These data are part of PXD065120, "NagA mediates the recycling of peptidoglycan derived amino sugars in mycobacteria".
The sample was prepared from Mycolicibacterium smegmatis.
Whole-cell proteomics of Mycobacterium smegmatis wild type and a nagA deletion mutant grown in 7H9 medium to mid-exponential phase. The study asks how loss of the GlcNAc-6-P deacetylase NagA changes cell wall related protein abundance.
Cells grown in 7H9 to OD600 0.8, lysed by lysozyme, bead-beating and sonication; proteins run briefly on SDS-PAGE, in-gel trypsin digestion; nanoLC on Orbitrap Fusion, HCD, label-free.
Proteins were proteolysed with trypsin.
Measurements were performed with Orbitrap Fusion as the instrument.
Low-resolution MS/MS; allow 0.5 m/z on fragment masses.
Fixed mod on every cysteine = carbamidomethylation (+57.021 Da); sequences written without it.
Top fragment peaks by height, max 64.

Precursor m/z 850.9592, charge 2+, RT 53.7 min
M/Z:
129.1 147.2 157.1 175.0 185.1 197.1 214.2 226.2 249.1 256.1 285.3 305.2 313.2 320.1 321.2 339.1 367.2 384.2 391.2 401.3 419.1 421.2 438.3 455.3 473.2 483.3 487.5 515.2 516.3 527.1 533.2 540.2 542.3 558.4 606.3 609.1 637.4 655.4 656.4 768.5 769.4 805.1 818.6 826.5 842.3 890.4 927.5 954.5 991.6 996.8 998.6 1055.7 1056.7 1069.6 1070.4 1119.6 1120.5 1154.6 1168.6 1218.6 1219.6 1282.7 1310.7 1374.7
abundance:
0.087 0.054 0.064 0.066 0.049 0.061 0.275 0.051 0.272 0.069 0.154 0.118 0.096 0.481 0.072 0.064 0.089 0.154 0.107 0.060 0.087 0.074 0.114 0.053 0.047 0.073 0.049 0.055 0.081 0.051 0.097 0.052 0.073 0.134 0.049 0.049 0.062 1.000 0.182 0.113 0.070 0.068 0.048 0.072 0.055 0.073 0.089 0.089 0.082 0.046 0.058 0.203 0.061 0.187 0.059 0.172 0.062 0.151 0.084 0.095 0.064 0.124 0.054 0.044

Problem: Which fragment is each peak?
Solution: y1 +R at 175.0 | y3 +VM[Oxidation] at 421.2 | y5 +GQ at 606.3 | y8 +GQV at 890.4 | y9 +T at 991.6 | y11 +GA at 1119.6 | y12 +V at 1218.6 | y14 +GV at 1374.7 | b2 +VN at 214.2 | b4 +IG at 384.2 | b5 +V at 483.3 | b11 at 996.8 | y1-H2O at 157.1 | y2-NH3 at 305.2 | b2-NH3 at 197.1 | b4-NH3 at 367.2 | a5 at 455.3 | y11 isotope at 1120.5 | y12 isotope at 1219.6

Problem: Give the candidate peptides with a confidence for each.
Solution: VNIGVVGATGQVGQVM[Oxidation]R (firm)